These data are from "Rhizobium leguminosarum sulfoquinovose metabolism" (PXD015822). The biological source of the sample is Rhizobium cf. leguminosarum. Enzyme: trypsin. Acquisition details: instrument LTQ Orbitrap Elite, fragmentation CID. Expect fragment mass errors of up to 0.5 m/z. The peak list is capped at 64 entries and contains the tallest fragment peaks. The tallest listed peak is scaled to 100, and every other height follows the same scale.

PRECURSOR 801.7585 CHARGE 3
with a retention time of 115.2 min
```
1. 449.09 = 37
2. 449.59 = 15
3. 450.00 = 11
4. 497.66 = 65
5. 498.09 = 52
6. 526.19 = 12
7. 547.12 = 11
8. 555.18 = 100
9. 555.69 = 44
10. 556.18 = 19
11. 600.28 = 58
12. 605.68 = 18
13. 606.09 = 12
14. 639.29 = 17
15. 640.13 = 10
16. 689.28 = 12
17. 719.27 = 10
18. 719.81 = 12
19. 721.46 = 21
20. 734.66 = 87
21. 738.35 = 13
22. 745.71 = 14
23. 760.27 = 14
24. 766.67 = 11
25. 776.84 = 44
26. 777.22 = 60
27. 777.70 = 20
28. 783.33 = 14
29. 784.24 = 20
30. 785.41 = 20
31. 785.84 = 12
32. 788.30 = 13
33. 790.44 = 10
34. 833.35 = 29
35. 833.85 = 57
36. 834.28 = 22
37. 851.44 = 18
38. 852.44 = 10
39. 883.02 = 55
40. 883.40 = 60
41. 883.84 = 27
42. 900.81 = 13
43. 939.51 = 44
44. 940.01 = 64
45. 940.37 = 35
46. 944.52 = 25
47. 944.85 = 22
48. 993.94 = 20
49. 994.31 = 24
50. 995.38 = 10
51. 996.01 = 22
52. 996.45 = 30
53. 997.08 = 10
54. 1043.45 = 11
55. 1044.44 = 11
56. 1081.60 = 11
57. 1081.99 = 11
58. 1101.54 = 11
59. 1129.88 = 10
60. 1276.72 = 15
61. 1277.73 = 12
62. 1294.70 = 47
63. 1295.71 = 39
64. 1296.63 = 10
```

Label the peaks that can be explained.
734.66	y_20+++
777.22	y_14++
883.40	y_16++
833.85	y_15++
1294.70	b_12
939.51	y_17++
1295.71	b_12 13C
996.45	y_18++
605.68	y_11++
851.44	b_8
639.29	b_6
1276.72	b_12-H2O
760.27	y_7
738.35	b_7
526.19	b_5
1277.73	b_12-H2O 13C
719.81	y_13++
547.12	y_5
1101.54	y_20++
852.44	b_8 13C

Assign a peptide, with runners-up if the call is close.
DSPLLLVLDQVTDPHNVGAIMR [almost certain]

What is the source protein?
23S rRNA (Guanosine(2251)-2'-O)-methyltransferase RlmB (A4U53_14385, A0A179BYU7, Rhizobium leguminosarum), residues 145 to 166 (other genes whose proteins hold it: 6).

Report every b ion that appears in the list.
b5, b6, b7, b8 and b12.

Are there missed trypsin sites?
Zero missed sites.

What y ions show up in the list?
y5, y7, y11, y13, y14, y15, y16, y17, y18 and y20.